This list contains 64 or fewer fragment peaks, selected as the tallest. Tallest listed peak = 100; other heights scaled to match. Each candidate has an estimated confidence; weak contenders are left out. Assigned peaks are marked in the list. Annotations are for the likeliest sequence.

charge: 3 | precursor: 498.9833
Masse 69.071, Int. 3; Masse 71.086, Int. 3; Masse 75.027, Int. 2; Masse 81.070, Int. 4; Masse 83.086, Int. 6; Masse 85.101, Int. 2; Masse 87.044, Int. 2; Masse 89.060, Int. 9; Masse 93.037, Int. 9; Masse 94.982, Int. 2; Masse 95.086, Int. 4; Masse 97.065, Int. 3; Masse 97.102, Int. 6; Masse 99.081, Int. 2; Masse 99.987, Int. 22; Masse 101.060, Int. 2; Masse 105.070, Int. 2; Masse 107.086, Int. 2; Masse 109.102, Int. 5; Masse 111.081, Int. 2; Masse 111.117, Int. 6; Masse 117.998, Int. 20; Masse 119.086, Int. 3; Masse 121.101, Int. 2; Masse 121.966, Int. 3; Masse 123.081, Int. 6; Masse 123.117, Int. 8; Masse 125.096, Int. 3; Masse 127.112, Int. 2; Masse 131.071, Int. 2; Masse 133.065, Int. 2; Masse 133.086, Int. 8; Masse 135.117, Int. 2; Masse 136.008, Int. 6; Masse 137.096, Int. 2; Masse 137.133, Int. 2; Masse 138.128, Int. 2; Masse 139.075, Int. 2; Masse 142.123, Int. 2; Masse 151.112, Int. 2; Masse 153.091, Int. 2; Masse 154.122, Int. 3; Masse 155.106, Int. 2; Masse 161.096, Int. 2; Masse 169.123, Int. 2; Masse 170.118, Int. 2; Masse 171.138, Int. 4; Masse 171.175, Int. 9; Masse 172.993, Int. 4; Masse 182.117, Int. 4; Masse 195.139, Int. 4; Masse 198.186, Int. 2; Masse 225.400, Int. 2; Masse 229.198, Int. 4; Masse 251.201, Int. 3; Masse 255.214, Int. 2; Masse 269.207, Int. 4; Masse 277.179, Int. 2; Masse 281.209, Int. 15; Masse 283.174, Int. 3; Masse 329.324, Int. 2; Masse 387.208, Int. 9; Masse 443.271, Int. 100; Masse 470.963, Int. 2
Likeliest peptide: VVLERGVKPLEKK
ID confidence: uncertain, 60%
Precursor neutral mass: 1493.928 Da

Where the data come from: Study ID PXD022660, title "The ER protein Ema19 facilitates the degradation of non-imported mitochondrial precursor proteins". Species in the dataset: Chlamydomonas reinhardtii and Saccharomyces cerevisiae. Sample details: material: cell lysate; medium: full medium with 2% glucose; extract: GFP-Trap co-immunoprecipitation, on-bead tryptic digest. The protease used was trypsin. MS used: Q Exactive HF. Where isotope peaks gave a fragment's charge, it was converted to its singly charged m/z.